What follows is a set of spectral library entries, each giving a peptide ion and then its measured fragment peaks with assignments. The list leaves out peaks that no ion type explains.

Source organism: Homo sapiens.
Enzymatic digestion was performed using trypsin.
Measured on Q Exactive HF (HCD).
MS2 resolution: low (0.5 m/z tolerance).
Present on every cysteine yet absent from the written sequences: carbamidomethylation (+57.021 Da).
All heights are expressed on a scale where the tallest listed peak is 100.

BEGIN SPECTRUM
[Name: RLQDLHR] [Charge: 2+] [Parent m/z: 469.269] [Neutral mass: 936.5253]
# Ion m/z	Rel. Int.	assignment
129.1	19	a1
157.1	9	y1-H2O
158.1	12	y1-NH3
175.2	92	y1
253.1	8	b2-NH3
270.2	8	b2
312.3	7	y2
407.4	8	y3-H2O
425.0	100	y3
460.3	37	precursor-H2O(2+)
496.3	11	b4-NH3
513.2	32	b4
746.4	8	b6-NH3
763.4	40	b6
764.4	14	b6 isotope
781.5	15	y6
END SPECTRUM
Assignment confidence: 95%

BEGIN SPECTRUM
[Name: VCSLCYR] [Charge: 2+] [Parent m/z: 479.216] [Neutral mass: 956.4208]
# Ion m/z	Rel. Int.	assignment
136.1	13	imm. Y
157.1	8	y1-H2O
175.2	65	y1
232.1	10	a2
260.1	9	b2
321.1	9	y2-NH3
470.5	9	precursor-H2O(2+)
498.2	22	y3
611.3	22	y4
698.3	100	y5
699.4	11	y5 isotope
858.4	54	y6
859.4	8	y6 isotope
END SPECTRUM
Assignment confidence: 99%

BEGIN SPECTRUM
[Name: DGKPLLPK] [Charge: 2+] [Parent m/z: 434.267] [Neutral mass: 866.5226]
# Ion m/z	Rel. Int.	assignment
129.2	100	y1-H2O
147.1	26	y1
155.1	13	b2-H2O
226.2	24	y2-H2O
244.1	91	y2
283.1	16	b3-H2O
301.2	4	b3
357.2	15	y3
398.2	6	b4
452.3	5	y4-H2O
511.3	13	b5
567.4	36	y5
568.4	5	y5 isotope
624.3	16	b6
END SPECTRUM
Assignment confidence: 99%

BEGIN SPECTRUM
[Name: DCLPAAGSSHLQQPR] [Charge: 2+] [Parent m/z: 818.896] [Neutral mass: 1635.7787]
# Ion m/z	Rel. Int.	assignment
175.0	8	y1
248.2	29	a2
272.2	23	y2
276.1	46	b2
400.3	9	y3
458.2	9	a4
528.3	16	y4
541.1	23	y10(2+)
576.2	10	y11(2+)
624.9	24	y12(2+)
641.3	12	y5
754.4	15	b8-H2O
778.4	19	y6
865.5	11	y7
952.5	10	y8
1009.5	42	y9
1010.5	8	y9 isotope
1080.5	32	y10
1151.6	24	y11
1230.6	7	y12-H2O
1231.7	8	y12-NH3
1248.7	100	y12
1249.6	18	y12 isotope
END SPECTRUM
Assignment confidence: 99%

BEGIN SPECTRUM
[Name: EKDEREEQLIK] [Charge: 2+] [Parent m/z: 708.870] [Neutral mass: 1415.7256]
# Ion m/z	Rel. Int.	assignment
129.1	34	y1-H2O
147.1	17	y1
356.3	9	b3-NH3 or y3-NH3
579.5	8	b9(2+)
580.3	100	y9(2+)
644.6	19	y10(2+)
770.4	8	b6-NH3
787.5	11	b6
915.4	16	y7
1027.6	9	y8-NH3 or b8-NH3
1044.5	30	b8 or y8
1157.7	11	b9
1159.6	8	y9
1160.7	7	y9 isotope
1270.7	18	b10
1271.8	9	b10 isotope
END SPECTRUM
Assignment confidence: 99%

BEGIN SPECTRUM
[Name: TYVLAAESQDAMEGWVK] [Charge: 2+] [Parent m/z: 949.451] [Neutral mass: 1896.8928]
# Ion m/z	Rel. Int.	assignment
129.2	14	y1-H2O
136.1	31	imm. Y
147.0	10	y1
159.1	15	imm. W
237.1	100	a2
246.2	21	y2
265.0	80	b2
364.2	43	b3
365.2	11	b3 isotope
432.1	11	y3
489.3	28	y4
490.3	12	y4 isotope
530.3	9	b5-H2O
618.3	20	y5
749.3	12	y6
820.4	14	y7
935.4	10	y8
1150.6	17	y10
1350.6	11	y12
END SPECTRUM
Assignment confidence: 99%